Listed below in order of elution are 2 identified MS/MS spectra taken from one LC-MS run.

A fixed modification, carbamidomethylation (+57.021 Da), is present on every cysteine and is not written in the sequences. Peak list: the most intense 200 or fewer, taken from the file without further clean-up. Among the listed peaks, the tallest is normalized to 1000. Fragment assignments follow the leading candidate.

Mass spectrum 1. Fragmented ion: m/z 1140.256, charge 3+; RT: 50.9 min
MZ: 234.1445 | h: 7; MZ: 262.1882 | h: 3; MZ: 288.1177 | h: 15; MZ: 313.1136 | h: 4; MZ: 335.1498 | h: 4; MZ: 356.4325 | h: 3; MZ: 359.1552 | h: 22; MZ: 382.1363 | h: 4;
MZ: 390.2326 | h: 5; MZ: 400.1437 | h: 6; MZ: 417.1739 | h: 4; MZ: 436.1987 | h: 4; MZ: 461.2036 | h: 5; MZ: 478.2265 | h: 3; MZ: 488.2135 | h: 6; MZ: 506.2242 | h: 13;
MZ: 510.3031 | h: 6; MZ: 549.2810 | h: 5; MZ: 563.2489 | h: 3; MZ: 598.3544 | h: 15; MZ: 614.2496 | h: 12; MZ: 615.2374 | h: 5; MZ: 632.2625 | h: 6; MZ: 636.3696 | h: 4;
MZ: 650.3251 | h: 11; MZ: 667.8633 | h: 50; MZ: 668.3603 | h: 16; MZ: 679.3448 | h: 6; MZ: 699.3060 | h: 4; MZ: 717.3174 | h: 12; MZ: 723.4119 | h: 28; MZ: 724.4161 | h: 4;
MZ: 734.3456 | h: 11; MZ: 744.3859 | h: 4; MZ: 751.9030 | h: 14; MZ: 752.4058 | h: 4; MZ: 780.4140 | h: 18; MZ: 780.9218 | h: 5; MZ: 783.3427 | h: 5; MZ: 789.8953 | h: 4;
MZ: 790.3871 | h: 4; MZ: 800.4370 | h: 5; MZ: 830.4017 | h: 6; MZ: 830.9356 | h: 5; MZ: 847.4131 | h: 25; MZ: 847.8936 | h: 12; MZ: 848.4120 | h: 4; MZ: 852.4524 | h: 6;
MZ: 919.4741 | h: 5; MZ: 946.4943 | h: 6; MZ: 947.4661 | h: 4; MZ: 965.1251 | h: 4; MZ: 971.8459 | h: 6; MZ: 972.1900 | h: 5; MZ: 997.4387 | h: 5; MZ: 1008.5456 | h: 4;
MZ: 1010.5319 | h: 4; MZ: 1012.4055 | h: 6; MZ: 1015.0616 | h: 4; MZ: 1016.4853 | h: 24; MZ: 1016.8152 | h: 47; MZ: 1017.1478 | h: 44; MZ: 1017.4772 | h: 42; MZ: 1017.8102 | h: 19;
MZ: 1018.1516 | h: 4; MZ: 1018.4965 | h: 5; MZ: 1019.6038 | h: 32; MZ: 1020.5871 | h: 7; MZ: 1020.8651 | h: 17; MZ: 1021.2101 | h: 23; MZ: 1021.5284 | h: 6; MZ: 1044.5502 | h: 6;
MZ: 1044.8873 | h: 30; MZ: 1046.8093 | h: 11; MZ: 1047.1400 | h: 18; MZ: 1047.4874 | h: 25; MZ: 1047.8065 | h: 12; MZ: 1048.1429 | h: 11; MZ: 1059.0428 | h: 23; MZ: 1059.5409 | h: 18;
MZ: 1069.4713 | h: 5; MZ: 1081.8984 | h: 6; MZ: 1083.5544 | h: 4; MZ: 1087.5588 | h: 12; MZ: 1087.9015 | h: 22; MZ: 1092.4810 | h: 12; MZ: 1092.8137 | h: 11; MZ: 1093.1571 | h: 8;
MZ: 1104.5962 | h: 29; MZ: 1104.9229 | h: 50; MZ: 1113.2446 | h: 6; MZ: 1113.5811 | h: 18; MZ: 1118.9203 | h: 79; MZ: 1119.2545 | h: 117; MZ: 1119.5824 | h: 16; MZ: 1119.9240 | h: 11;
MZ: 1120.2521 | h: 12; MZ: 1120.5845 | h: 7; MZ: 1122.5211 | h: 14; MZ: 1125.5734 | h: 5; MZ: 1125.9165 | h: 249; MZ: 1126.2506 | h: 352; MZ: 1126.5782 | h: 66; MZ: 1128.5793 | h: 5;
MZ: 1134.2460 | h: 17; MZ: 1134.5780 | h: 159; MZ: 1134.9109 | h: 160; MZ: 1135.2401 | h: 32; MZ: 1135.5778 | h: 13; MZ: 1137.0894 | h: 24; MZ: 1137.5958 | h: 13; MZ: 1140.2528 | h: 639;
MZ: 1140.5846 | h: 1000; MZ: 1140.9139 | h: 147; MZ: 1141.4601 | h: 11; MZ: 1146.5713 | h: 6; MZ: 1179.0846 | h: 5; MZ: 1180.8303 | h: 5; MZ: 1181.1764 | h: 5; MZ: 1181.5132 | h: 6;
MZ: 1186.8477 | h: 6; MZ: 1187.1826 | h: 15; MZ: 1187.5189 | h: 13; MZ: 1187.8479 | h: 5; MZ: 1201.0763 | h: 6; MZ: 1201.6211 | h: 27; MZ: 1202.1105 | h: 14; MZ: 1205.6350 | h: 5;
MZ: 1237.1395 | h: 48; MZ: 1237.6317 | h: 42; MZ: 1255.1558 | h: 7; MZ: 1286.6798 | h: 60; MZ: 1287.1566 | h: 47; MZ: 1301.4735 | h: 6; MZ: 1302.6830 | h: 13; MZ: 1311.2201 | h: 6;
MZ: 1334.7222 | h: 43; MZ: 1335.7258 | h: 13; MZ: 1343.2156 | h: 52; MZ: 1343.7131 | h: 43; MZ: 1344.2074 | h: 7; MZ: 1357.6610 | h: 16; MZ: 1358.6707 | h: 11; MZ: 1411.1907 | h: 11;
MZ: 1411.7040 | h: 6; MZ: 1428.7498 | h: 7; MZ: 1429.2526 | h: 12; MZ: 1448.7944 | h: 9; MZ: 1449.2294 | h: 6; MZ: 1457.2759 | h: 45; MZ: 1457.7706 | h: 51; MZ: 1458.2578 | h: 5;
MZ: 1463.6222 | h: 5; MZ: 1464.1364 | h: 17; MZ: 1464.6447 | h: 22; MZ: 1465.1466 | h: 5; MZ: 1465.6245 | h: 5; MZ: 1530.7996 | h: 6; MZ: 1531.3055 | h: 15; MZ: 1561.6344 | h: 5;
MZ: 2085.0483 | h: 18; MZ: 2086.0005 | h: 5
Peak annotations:
234.1445: y2
288.1177: b3
359.1552: b4
478.2265: a5
488.2135: b5-H2O
506.2242: b5
510.3031: y10^2
563.2489: b6
598.3544: y6
667.8633: y13^2
668.3603: y13^2 iso1
717.3174: b7-NH3
734.3456: b7
751.9030: y15^2
752.4058: y15^2 iso1
780.4140: y16^2
780.9218: y16^2 iso1
830.4017: b8-NH3
830.9356: y17^2
847.4131: b8
848.4120: b8 iso1
946.4943: b9
1010.5319: y21^2
1019.6038: y10
1044.5502: y31^3
1059.0428: y22^2
1059.5409: y22^2 iso1
1087.5588: y32^3
1087.9015: y32^3 iso1
1118.9203: parent-CH4SO^3
1119.2545: parent-CH4SO^3 iso1
1119.5824: parent-CH4SO^3 iso2
1119.9240: parent-CH4SO^3 iso3
1128.5793: b11-H2O
1134.2460: parent-H2O^3
1134.5780: parent-NH3^3
1134.9109: parent-NH3^3 iso1
1135.2401: parent-NH3^3 iso2
1135.5778: parent-NH3^3 iso3
1137.0894: y23^2
1137.5958: y23^2 iso1
1140.2528: parent^3
1140.5846: parent^3 iso1
1140.9139: parent^3 iso2
1146.5713: b11
1201.6211: y24^2
1237.1395: y25^2
1237.6317: y25^2 iso1
1286.6798: y26^2
1302.6830: b12
1334.7222: y13
1335.7258: y13 iso1
1343.2156: y27^2
1343.7131: y27^2 iso1
1344.2074: y27^2 iso2
1411.1907: b28^2
1411.7040: b28^2 iso1
1428.7498: y28^2
1429.2526: y28^2 iso1
1457.2759: y29^2
1457.7706: y29^2 iso1
1530.7996: y30^2
1531.3055: y30^2 iso1
2085.0483: b21
Leading candidate: SAEAFGK[+43.0058]IVAERPGTNSTGPAPM[+15.9949]APPRAPGPLSK (probable, 85%) or SAEAFGK[+43.0058]IVAERPGTNSTGPAP[+15.9949]MAPPRAPGPLSK (unlikely, 5%)
Modified residues: carbamylation on K7 and oxidation on M23 | Chemical formula: C148H240N44O47S | Monoisotopic mass: 3417.7463 Da | Backbone bonds with an ion: 19 of 33 | Order not shown by the fragments: S1-A2, G14-S17, P20-A21, P22-A24, P25-A28, P29-L32, S33-K34

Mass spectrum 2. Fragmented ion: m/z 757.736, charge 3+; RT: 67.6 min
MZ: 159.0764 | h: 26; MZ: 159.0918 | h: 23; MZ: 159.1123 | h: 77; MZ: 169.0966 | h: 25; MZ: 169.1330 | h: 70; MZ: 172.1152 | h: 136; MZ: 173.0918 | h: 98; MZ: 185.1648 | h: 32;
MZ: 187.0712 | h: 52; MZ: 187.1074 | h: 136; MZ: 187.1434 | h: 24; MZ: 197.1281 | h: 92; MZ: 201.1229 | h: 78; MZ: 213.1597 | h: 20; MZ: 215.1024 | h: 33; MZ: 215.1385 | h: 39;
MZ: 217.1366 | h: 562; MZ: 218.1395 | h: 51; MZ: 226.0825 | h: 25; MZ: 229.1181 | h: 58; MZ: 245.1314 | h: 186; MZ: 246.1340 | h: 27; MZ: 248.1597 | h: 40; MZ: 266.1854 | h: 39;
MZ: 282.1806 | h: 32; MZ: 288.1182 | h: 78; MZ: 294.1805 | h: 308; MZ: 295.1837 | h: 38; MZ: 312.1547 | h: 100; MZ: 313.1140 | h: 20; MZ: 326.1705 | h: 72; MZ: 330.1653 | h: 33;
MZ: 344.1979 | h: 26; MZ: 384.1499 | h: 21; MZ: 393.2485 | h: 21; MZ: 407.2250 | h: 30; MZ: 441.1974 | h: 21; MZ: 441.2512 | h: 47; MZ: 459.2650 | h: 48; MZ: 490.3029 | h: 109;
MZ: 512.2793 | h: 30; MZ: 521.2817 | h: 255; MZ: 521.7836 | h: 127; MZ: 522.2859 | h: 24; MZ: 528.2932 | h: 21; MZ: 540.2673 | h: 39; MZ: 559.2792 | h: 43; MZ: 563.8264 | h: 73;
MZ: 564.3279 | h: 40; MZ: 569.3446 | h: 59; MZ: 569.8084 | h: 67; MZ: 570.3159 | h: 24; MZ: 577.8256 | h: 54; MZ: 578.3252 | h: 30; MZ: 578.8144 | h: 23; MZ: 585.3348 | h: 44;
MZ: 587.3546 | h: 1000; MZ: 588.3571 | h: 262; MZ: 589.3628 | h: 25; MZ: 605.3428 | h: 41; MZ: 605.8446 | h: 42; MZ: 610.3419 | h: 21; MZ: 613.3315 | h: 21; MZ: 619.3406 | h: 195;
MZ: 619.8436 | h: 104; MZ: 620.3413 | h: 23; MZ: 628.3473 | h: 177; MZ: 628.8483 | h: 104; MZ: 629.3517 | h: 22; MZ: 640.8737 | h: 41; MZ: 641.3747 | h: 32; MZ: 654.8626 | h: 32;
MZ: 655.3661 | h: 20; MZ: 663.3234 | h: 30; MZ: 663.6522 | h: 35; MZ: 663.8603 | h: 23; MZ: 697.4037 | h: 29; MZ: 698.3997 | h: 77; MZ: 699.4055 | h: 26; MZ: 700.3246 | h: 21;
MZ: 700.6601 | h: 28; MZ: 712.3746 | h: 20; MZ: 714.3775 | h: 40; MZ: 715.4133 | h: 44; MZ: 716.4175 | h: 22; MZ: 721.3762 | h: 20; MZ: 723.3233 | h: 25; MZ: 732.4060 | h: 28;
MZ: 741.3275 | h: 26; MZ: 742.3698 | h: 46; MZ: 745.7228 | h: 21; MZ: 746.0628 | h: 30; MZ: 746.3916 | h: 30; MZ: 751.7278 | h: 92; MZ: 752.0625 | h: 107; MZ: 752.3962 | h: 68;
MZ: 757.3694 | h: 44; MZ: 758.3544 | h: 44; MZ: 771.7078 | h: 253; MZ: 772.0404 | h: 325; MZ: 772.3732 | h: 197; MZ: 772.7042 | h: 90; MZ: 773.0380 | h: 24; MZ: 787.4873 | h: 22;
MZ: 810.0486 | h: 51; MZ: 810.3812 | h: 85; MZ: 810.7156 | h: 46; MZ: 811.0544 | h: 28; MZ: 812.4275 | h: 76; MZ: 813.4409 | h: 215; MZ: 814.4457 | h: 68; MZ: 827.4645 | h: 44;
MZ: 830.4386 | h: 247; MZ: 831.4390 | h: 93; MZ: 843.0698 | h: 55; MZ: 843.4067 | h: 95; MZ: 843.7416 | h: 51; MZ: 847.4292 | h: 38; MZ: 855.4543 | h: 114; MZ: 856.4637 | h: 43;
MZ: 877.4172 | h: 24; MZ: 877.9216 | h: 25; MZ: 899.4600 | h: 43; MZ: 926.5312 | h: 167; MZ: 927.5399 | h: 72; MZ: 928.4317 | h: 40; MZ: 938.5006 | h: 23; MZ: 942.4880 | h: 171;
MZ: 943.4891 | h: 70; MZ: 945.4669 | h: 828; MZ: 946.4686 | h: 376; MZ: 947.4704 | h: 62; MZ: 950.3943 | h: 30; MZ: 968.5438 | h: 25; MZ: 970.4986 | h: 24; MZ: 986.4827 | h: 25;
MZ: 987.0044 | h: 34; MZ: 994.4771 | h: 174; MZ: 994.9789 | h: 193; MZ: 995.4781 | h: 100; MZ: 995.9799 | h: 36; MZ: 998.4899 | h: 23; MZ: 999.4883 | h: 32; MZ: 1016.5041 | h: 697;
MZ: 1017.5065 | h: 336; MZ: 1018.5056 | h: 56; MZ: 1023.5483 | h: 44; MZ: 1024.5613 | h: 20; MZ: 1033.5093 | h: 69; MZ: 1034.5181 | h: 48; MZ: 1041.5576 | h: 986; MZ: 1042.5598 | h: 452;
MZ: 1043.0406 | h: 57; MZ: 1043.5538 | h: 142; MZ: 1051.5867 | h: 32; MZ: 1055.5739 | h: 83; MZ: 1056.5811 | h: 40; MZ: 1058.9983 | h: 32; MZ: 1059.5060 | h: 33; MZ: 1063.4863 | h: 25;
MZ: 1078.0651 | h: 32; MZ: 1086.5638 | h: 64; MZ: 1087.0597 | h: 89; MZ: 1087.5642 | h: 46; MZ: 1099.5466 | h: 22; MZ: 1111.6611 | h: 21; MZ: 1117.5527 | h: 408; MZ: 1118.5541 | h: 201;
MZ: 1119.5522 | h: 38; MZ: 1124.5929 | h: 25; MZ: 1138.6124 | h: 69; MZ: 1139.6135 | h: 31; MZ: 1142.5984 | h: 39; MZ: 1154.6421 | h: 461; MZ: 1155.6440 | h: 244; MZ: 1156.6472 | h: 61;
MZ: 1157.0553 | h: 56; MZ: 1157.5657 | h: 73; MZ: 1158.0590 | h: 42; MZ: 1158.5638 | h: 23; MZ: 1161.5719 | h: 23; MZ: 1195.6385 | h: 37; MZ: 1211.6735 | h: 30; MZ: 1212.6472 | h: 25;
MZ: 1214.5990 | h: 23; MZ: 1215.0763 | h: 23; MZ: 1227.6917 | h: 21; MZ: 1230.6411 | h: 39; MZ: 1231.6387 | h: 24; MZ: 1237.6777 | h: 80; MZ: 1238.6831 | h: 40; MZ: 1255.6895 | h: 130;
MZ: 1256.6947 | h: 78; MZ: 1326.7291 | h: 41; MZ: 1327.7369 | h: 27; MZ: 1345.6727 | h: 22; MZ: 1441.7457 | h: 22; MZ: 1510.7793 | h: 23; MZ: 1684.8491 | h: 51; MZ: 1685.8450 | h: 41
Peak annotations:
159.0764: AD-CO internal
159.1123: a2
169.0966: b2-H2O
173.0918: TA internal
187.0712: AD internal
187.1074: b2
187.1434: LT-CO internal
197.1281: y3^2
201.1229: SL internal
215.1385: LT internal
229.1181: LD internal
282.1806: b3-H2O
288.1182: TAD internal
294.1805: y2
295.1837: y2 iso1
312.1547: SLE-H2O internal
330.1653: SLE internal
344.1979: PVF internal
393.2485: y3
407.2250: b7^2
441.2512: PPVF internal
490.3029: y4
512.2793: b9-H2O^2
521.2817: b9^2
521.7836: b9^2 iso1
522.2859: b9^2 iso2
559.2792: y10^2
577.8256: b10^2
578.3252: b10^2 iso1
585.3348: b5
587.3546: y5
588.3571: y5 iso1
589.3628: y5 iso2
619.3406: b11-H2O^2
619.8436: b11-H2O^2 iso1
620.3413: b11-H2O^2 iso2
628.3473: b11^2
628.8483: b11^2 iso1
629.3517: b11^2 iso2
654.8626: b12-H2O^2
655.3661: b12-H2O^2 iso1
663.8603: b12^2
712.3746: b13-H2O^2
715.4133: y6
716.4175: y6 iso1
721.3762: b13^2
751.7278: parent-H2O^3
752.0625: parent-H2O^3 iso1
752.3962: parent-H2O^3 iso2
812.4275: y7-H2O
813.4409: b7
814.4457: b7 iso1
830.4386: y7
831.4390: y7 iso1
926.5312: b8
927.5399: b8 iso1
928.4317: y8-NH3
945.4669: y8
946.4686: y8 iso1
947.4704: y8 iso2
998.4899: y9-H2O
1016.5041: y9
1017.5065: y9 iso1
1018.5056: y9 iso2
1023.5483: b9-H2O
1041.5576: b9
1042.5598: b9 iso1
1043.0406: y18^2
1043.5538: b9 iso2
1086.5638: y19^2
1087.0597: y19^2 iso1
1087.5642: y19^2 iso2
1099.5466: y10-H2O
1117.5527: y10
1118.5541: y10 iso1
1119.5522: y10 iso2
1154.6421: b10
1155.6440: b10 iso1
1156.6472: b10 iso2
1227.6917: a11
1230.6411: y11
1231.6387: y11 iso1
1237.6777: b11-H2O
1238.6831: b11-H2O iso1
1255.6895: b11
1256.6947: b11 iso1
1326.7291: b12
1327.7369: b12 iso1
1345.6727: y12
1441.7457: b13
1684.8491: b15
1685.8450: b15 iso1
Leading candidate: VSLERLDLDLTADS[+27.9949]QPPVFK (probable, 90%)
Modified residues: formylation on S14 | Chemical formula: C101H163N25O34 | Monoisotopic mass: 2270.1794 Da | Backbone bonds with an ion: 15 of 19 | Order not shown by the fragments: L3-R5, L6-D7, F19-K20

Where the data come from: Sample: Homo sapiens. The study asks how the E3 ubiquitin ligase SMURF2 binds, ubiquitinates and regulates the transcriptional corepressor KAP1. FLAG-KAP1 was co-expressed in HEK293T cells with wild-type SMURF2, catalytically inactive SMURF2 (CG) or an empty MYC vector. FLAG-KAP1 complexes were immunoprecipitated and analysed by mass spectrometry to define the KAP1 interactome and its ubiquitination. Sample details: strain: HEK293T; material: cells; genotype: FLAG-KAP1 overexpression. Proteolysis: trypsin. Peptides were fragmented with HCD and the spectra were recorded on Q Exactive.